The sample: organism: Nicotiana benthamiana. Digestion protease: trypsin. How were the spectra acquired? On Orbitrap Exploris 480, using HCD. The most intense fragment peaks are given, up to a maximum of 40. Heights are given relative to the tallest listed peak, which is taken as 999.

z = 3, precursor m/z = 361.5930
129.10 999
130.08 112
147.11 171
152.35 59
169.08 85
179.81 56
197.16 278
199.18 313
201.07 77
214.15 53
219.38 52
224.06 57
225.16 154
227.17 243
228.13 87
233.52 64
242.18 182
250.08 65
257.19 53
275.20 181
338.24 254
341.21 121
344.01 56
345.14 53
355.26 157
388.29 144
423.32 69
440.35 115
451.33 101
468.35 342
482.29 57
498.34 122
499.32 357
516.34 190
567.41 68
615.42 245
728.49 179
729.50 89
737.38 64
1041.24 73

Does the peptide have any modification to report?
No modifications to list.

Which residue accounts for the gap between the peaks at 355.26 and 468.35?
Gap of 113.09 observed, consistent with residue mass 113.08 for leucine or isoleucine (L/I).

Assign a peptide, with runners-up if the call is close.
KLLLVQLKK, confident

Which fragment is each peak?
y1-H2O+ at 129.10 | y1-NH3+ at 130.08 | y1+ at 147.11 | int. LL-CO at 199.18 | b2-NH3+ at 225.16 | int. LL at 227.17 | int. VQ at 228.13 | b2+ at 242.18 | y2-H2O+ at 257.19 | y2+ at 275.20 | b3-NH3+ at 338.24 | int. LVQ at 341.21 | b3+ at 355.26 | y3+ at 388.29 | b4-NH3+ at 451.33 | b4+ at 468.35 | y4-NH3+ at 499.32 | y4+ at 516.34 | b5+ at 567.41 | y5+ at 615.42 | y6+ at 728.49

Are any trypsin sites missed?
After K1 and K8; 2 in total.

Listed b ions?
b2, b3, b4 and b5.